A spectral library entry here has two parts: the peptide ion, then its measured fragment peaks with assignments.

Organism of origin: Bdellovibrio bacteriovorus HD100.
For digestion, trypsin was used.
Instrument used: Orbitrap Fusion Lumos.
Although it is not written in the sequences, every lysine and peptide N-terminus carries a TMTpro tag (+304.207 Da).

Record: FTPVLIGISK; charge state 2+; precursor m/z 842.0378
-----
[226.822,55]
[230.170,26]
[232.177,8]
[233.181,9]
[305.214,28] whole tag
[310.212,7] int PVL
[323.224,6]
[376.252,4]
[388.289,11]
[418.299,9]
[423.296,6] int PVLI
[424.287,23] a1
[451.281,5]
[451.320,46] y1
[452.283,82] b1
[489.335,5]
[509.304,10]
[525.333,14] a2
[535.318,7] b2-H2O
[538.352,58] y2
[540.293,7]
[552.331,6]
[553.331,100] b2
[554.291,8]
[593.402,5] int PVLIGI
[598.389,11]
[619.812,6]
[640.362,6]
[651.438,14] y3
[669.427,8]
[677.325,57]
[708.457,96] y4
[708.536,5]
[721.454,16] a4
[736.860,9]
[749.452,52] b4
[750.861,19]
[798.472,9]
[820.027,6]
[821.541,40] y5
[833.024,12]
[833.518,16] p-NH3++
[834.544,7] a5
[862.535,64] b5
[869.473,12]
[911.550,12]
[934.625,37] y6
[947.632,6]
[952.509,7]
[970.512,16]
[975.619,51] b6
[1032.641,23] b7
[1033.678,6]
[1130.745,73] y8
[1145.724,16] b8
[1231.793,21] y9
[1232.767,10] b9
[1378.880,5]
[1453.911,4]
[1504.899,5]
[1509.925,5]
[1521.943,29]
[1523.936,34]
[1527.957,32]
-----
Match confidence: confident, 99%